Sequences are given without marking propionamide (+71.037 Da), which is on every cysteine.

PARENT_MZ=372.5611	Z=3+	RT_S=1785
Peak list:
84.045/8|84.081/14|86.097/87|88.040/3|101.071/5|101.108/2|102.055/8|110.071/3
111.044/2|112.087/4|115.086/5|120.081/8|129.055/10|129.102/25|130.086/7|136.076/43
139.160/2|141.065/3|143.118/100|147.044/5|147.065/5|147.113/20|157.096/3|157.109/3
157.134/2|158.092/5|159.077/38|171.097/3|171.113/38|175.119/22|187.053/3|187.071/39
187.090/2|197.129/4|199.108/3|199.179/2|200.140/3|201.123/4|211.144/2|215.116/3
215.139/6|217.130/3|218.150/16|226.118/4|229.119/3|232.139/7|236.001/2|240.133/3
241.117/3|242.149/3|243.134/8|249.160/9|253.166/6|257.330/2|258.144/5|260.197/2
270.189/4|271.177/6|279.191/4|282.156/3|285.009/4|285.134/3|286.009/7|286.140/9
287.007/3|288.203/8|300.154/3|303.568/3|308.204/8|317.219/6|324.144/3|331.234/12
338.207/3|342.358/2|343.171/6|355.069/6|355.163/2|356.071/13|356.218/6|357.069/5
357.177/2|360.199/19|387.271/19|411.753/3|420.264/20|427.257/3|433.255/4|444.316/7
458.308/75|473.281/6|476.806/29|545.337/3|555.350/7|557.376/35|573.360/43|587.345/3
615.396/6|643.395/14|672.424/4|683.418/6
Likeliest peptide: YIRPLLQGR
Estimated probability: 0.99
PTMs: none; Molecular formula: C51H86N16O12; Precursor mass error: +0.3 ppm; Intensity explained: 29%; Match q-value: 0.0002; Protein match: Acyl-coenzyme A oxidase (ACOX2, A0AAA9TCA5); Location: 670-678; Order not fixed by the main ion series: P4-L5
Assigned peaks: [(86.097, "L/I immonium"), (136.076, "Y immonium"), (476.806, "y8²⁺"), (175.119, "y1"), (420.264, "y7²⁺"), (360.199, "y3"), (643.395, "b5"), (249.160, "a2"), (84.045, "Q-NH3 immonium"), (232.139, "y2"), (343.171, "y3-NH3"), (615.396, "a5"), (473.281, "y4"), (683.418, "y6"), (101.071, "Q immonium"), (158.092, "y1-NH3"), (433.255, "b3"), (112.087, "R-NH3 immonium"), (157.109, "y1-H2O"), (411.753, "y7-NH3²⁺"), (215.116, "y2-NH3"), (217.130, "b3²⁺")]

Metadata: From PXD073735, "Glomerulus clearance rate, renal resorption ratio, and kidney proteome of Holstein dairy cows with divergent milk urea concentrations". The origin of the sample is Bos taurus. Sample conditions: strain: German Holstein; material: kidney cortex and medulla; medium: total mixed ration, 15% crude protein. enzyme=trypsin. Recorded on Q Exactive HF.